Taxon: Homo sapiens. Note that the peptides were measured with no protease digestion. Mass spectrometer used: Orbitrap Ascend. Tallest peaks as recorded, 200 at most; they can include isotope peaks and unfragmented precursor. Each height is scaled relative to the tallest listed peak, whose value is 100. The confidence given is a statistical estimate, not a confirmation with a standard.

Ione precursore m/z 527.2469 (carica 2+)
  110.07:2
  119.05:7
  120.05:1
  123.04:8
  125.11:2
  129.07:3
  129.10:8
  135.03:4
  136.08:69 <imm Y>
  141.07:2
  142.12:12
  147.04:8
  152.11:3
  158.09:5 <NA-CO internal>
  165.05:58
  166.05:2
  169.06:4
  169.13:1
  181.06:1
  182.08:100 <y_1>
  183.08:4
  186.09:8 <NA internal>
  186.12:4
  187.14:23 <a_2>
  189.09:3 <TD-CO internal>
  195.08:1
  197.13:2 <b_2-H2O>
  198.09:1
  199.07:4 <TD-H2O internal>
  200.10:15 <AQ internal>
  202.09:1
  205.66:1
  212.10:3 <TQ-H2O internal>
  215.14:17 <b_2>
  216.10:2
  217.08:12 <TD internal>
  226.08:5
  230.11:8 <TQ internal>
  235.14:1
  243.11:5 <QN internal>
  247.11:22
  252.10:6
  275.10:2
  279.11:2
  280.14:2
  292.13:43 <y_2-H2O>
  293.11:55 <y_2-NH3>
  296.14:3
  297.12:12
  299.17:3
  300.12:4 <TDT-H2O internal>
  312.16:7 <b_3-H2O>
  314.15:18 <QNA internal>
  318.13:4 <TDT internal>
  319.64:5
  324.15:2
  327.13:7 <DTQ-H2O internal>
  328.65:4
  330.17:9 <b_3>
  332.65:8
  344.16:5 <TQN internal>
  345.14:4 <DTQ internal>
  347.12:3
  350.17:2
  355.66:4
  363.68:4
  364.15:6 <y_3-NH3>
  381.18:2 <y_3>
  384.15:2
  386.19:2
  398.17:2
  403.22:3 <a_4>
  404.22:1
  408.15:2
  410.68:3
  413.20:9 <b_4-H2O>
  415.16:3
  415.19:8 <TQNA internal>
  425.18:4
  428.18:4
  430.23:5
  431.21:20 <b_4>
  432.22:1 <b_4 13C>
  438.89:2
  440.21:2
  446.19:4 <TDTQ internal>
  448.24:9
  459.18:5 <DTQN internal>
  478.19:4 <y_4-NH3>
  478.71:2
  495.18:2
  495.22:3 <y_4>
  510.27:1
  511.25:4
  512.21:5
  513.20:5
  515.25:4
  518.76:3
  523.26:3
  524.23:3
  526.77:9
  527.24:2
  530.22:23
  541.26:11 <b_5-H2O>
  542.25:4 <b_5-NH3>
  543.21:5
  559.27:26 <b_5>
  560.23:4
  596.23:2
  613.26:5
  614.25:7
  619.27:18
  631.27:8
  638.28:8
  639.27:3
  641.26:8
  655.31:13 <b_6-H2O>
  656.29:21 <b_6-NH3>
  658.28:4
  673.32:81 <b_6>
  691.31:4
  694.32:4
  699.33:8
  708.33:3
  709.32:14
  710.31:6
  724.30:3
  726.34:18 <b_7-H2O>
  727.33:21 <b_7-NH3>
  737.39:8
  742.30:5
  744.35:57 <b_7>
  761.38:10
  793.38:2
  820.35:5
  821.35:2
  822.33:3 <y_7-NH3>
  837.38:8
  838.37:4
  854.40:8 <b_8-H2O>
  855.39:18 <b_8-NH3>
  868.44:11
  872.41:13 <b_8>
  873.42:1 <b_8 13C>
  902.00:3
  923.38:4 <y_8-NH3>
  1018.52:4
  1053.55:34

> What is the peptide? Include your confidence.
LTDTQNAQY
P(correct): 99%

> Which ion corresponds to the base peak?
m/z: 182.08 | Ion: y_1 | Description: the last residue (Y), charge 1+

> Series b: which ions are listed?
b2, b3, b4, b5, b6, b7 and b8.

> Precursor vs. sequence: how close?
We calculate m/z 527.2460, so the error is +1.7 ppm.